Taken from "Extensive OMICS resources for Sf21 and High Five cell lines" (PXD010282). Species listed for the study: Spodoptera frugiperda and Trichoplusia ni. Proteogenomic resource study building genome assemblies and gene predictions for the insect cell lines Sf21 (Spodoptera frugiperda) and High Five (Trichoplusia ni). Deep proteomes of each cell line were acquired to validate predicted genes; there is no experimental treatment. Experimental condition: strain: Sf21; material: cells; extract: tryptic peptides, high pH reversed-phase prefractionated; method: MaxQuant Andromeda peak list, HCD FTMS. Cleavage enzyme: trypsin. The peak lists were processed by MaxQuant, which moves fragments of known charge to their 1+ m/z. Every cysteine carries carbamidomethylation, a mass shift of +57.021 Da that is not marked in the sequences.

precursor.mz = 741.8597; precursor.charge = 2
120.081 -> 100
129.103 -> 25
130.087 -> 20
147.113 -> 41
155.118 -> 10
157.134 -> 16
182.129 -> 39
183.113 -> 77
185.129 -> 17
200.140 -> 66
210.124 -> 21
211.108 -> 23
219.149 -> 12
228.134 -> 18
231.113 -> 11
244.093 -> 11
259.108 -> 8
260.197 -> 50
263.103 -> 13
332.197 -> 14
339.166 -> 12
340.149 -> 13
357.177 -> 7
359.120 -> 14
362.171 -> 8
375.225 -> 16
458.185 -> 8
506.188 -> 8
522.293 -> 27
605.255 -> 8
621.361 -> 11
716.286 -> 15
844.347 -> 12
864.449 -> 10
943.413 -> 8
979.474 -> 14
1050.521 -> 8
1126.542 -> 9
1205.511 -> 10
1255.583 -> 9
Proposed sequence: QVEFDDQVFDIK
Conf.: 0.99
Close rivals: none close
Modifications: none
Theoretical neutral mass: 1481.7038 Da
Mass error: +0.7 ppm
Precursor neutral mass: 1481.705 Da
Order taken from the database: Q1-V2, D6-Q7
Marked peaks: 120.081: immonium F | 129.103: y1-H2O | 130.087: y1-NH3 | 147.113: y1 | 200.140: a2 | 210.124: b2-H2O | 211.108: b2-NH3 | 228.134: b2 | 244.093: int. DQ | 260.197: y2 | 263.103: int. FD | 339.166: b3-H2O | 340.149: b3-NH3 | 357.177: b3 | 359.120: int. DDQ | 362.171: int. VFD | 375.225: y3 | 458.185: int. DDQV | 506.188: int. FDDQ | 522.293: y4 | 621.361: y5 | 716.286: b6-H2O | 844.347: b7-H2O | 864.449: y7 | 943.413: b8-H2O | 979.474: y8 | 1126.542: y9 | 1205.511: b10-H2O | 1255.583: y10